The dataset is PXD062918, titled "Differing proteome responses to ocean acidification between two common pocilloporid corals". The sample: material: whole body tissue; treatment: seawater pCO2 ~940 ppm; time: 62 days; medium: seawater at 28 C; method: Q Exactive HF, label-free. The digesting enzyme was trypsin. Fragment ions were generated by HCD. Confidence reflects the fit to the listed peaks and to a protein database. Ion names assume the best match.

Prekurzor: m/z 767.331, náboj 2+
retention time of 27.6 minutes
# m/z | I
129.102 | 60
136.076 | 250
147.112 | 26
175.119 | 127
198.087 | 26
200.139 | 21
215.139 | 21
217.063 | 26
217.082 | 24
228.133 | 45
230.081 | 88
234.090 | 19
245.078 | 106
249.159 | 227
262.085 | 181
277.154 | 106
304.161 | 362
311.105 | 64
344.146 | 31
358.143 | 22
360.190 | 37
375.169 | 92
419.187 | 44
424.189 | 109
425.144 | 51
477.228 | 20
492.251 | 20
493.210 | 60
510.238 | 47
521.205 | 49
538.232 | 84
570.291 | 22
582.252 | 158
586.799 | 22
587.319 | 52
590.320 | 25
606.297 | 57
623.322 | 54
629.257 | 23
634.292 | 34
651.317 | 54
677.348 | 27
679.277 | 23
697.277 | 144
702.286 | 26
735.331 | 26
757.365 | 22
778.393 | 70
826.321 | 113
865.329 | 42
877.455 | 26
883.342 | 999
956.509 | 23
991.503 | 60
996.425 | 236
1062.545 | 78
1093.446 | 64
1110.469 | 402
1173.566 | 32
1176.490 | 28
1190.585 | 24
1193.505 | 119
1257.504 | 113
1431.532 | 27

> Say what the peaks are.
175.119 [y1] | 304.161 [y2] | 419.187 [y3] | 582.252 [y4] | 697.277 [y5] | 826.321 [y6] | 883.342 [y7] | 996.425 [y8] | 1110.469 [y9] | 1257.504 [y10] | 629.257 [y10++] | 277.154 [b2] | 424.189 [b3] | 538.232 [b4] | 651.317 [b5] | 865.329 [y7-H2O] | 1093.446 [y9-NH3] | 1193.505 [y10-CH4SO] | 360.190 [b3-CH4SO] | 521.205 [b4-NH3] | 587.319 [b5-CH4SO] | 634.292 [b5-NH3] | 249.159 [a2] | 510.238 [a4] | 623.322 [a5] | 735.331 [parent-CH4SO++] | 200.139 [int(NL-CO)] | 217.082 [int(ED-CO)] | 228.133 [int(NL)] | 234.090 [int(M[Oxidation]N-CO)] | 245.078 [int(ED)] | 262.085 [int(M[Oxidation]N)] | 311.105 [int(YM[Oxidation])] | 375.169 [int(M[Oxidation]NL)] | 136.076 [immonium Y]

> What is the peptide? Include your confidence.
LYM[Oxidation]NLGEDYDER, 0.99

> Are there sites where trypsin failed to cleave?
None present.

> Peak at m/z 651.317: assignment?
The identity of the m/z 651.317 peak is b5: the first 5 residues (LYMNL), charge 1+.